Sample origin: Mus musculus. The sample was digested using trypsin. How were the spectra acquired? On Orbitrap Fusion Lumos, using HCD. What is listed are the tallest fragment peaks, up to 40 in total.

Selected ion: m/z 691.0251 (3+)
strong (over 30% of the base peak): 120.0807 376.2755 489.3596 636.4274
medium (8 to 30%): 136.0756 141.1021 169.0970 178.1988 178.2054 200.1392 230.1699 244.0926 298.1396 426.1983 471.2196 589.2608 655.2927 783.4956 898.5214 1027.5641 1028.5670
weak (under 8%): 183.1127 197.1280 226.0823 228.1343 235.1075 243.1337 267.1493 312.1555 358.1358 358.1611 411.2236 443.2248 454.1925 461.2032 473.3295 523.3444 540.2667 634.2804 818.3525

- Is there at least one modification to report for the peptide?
  Yes, this peptide has a TMT 6/10/11-plex tag on K16.

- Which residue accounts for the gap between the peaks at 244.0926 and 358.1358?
  Measured gap 114.0432 versus residue mass 114.0429: a match to asparagine (N).

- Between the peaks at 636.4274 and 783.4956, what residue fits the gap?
  The two peaks differ by 147.0682; this matches phenylalanine (F), residue mass 147.0684.

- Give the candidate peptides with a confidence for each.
  GGENIYPAELEDFFLK(tmt)
Probability correct: 0.99

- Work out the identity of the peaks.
  * 376.28 = y1
* 489.36 = y2
* 636.43 = y3
* 783.50 = y4
* 898.52 = y5
* 1027.56 = y6
* 244.09 = b3
* 358.14 = b4
* 471.22 = b5
* 634.28 = b6
* 226.08 = b3-18
* 454.19 = b5-17
* 443.22 = a5
* 141.10 = internal PA-28
* 169.10 = internal PA
* 200.14 = internal NI-28
* 228.13 = internal NI
* 243.13 = internal EL
* 298.14 = internal PAE
* 358.16 = internal LED
* 411.22 = internal PAEL
* 461.20 = internal YPAE
* 540.27 = internal PAELE
* 655.29 = internal PAELED
* 120.08 = imm. F
* 136.08 = imm. Y
* 230.17 = cleaved tag

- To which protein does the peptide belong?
  Medium-chain acyl-CoA ligase ACSF2, mitochondrial (Acsf2, Q8VCW8), residues 516 to 531.